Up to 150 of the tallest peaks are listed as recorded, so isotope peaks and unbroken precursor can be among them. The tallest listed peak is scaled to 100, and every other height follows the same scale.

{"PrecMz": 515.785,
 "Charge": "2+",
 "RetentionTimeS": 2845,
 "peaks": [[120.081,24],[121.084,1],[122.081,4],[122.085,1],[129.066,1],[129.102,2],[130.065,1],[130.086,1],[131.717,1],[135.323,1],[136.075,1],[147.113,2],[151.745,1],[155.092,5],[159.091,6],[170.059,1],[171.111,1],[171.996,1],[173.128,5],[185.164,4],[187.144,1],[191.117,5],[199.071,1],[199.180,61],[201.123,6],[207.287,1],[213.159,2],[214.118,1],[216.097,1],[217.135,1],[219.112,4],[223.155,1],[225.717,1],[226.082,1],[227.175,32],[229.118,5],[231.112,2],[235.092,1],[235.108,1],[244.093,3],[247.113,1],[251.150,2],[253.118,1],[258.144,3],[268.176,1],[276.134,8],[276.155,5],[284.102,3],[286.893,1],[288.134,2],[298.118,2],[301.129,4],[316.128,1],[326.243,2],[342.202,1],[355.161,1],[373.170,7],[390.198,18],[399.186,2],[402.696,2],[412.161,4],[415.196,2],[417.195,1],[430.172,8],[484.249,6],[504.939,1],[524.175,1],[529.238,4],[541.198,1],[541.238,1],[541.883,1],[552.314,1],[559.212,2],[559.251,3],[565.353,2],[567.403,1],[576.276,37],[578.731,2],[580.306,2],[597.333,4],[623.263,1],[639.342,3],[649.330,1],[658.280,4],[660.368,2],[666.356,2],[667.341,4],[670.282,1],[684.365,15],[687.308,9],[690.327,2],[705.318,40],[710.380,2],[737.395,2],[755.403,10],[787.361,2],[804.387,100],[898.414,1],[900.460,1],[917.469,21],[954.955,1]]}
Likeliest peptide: LLVEWNEK
Posterior probability: 90%
Alternative assignments: nothing close
Modified residues: none
Elemental formula: C48H75N11O14
Theoretical neutral mass: 1029.5495 Da
Matched intensity: 73%
Cleavages seen: 7 of 7
Protein match: Ribosomal RNA small subunit methyltransferase G (rsmG, P64239)
Residues: 31-38
Matched peaks: 147.113 = y1+, 276.155 = y2+, 390.198 = y3+, 576.276 = y4+, 705.318 = y5+, 804.387 = y6+, 402.696 = y6++, 917.469 = y7+, 227.175 = b2+, 326.243 = b3+, 755.403 = b6+, 129.102 = y1-H2O+, 130.086 = y1-NH3+, 258.144 = y2-H2O+, 373.170 = y3-NH3+, 559.251 = y4-NH3+, 687.308 = y5-H2O+, 787.361 = y6-NH3+, 737.395 = b6-H2O+, 199.180 = a2+, 185.164 = LV-CO internal, 201.123 = VE-CO internal, 213.159 = LV internal, 216.097 = NE-CO internal, 226.082 = NE-H2O internal, 229.118 = VE internal, 244.093 = NE internal, 288.134 = EW-CO internal, 298.118 = EW-H2O internal, 301.129 = WN internal, 316.128 = EW internal, 342.202 = LVE internal, 412.161 = EWN-H2O internal, 415.196 = VEW internal, 430.172 = EWN internal, 529.238 = VEWN internal, 559.212 = EWNE internal, 159.091 = immonium W

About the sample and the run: Organism(s): Staphylococcus aureus. Experimental condition: extract: insoluble protein fraction, trypsin digest. Proteolytic enzyme: trypsin. Which instrument? Q Exactive.